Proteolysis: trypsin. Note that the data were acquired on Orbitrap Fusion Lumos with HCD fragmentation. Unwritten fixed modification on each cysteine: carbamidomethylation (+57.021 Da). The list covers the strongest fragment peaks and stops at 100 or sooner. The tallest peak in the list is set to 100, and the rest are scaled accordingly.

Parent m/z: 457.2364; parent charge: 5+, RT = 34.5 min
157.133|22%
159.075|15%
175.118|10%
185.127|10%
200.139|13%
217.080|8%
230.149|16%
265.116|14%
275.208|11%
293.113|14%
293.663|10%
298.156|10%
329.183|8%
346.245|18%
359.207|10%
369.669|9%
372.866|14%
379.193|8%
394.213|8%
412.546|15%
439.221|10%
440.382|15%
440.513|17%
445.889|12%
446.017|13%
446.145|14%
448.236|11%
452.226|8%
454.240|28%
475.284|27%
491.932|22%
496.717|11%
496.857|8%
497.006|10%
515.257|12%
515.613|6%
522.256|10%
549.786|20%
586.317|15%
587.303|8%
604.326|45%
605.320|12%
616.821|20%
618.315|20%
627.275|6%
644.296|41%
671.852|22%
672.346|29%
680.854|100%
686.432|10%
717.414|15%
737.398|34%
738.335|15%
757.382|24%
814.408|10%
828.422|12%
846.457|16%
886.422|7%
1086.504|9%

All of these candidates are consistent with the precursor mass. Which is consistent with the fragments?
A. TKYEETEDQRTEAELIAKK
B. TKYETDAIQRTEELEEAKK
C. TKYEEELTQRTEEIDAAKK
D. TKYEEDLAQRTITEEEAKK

Pick B, TKYETDAIQRTEELEEAKK.

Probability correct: 0.99
Annotated peaks:
157.133  AI-CO internal
185.127  AI internal
200.139  AK internal
217.080  TD internal
230.149  b2
265.116  YE-CO internal
275.208  y2
293.113  YE internal
293.663  y5-H2O²⁺
329.183  EAK internal
346.245  y3
359.207  y6²⁺
369.669  b6²⁺
454.240  y11³⁺
475.284  y4
491.932  y12³⁺
515.257  QRTE internal
515.613  y13³⁺
522.256  b4
586.317  y5-H2O
587.303  y5-NH3
604.326  y5
616.821  y10²⁺
671.852  y11-H2O²⁺
672.346  y11-NH3²⁺
680.854  y11²⁺
717.414  y6
737.398  y12²⁺
738.335  b6
846.457  y7